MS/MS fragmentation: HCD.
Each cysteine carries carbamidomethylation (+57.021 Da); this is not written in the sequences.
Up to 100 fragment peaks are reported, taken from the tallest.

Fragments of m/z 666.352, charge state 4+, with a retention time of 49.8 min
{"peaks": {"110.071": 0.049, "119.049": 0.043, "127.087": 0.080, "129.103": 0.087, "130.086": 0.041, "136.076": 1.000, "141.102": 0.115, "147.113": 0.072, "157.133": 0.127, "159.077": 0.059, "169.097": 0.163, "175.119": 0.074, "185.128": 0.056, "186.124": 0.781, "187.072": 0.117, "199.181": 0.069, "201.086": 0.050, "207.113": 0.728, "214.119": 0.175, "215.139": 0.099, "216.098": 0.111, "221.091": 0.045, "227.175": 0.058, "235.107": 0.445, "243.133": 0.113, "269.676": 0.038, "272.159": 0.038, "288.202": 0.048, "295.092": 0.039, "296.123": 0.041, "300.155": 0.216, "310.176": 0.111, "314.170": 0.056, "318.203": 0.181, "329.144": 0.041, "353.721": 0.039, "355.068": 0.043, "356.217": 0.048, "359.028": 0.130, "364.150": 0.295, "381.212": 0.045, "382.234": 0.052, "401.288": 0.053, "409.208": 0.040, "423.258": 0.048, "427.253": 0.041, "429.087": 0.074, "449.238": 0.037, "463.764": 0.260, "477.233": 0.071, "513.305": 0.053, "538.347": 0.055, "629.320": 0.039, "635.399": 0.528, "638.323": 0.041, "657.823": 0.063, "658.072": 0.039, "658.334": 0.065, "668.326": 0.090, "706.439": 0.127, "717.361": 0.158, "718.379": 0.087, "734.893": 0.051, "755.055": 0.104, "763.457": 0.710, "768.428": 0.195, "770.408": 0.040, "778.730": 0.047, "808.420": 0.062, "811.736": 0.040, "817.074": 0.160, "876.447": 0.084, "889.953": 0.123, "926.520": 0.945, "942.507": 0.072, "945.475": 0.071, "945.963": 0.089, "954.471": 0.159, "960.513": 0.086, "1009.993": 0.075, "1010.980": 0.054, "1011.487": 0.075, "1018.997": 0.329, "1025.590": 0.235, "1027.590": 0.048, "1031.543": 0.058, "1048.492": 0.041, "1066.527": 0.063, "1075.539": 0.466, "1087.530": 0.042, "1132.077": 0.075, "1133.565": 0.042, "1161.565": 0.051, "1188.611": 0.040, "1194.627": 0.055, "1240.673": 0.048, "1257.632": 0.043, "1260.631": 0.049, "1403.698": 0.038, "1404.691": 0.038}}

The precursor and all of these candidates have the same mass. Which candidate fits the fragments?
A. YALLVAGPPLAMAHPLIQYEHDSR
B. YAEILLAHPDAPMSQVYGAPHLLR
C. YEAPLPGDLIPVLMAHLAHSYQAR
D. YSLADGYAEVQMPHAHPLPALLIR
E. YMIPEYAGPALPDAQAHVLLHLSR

Candidate B, YAEILLAHPDAPMSQVYGAPHLLR. Matched ions (b and y): 4 for A, 23 for B, 3 for C, 3 for D and 1 for E.

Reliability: 99%
Explained peaks:
- 136.076: immonium Y
- 926.520: y8
- 207.113: a2
- 763.457: y7
- 635.399: y5
- 235.107: b2
- 364.150: b3
- 463.764: y8^2+
- 1025.590: y9
- 318.203: y5^2+
- 169.097: int AP
- 157.133: int LA-CO
- 706.439: y6
- 187.072: int DA
- 141.102: int AP-CO
- 243.133: int EI
- 216.098: int SQ
- 215.139: int EI-CO
- 876.447: y16^2+
- 175.119: y1
- 477.233: b4
- 199.181: int IL-CO
- 159.077: int DA-CO
- 227.175: int IL
- 185.128: int LA
- 314.170: int AEI
- 538.347: y4
- 1194.627: b11
- 513.305: y9^2+
- 401.288: y3
- 382.234: y7^2+
- 734.893: y13^2+
- 201.086: int AE
- 110.071: immonium H
- 288.202: y2
- 356.217: int EIL
- 1240.673: y11
- 221.091: int YG
- 427.253: int AEIL
- 770.408: y14^2+
- 353.721: y6^2+
- 269.676: y4^2+
- 1404.691: b13-H2O
- 449.238: a4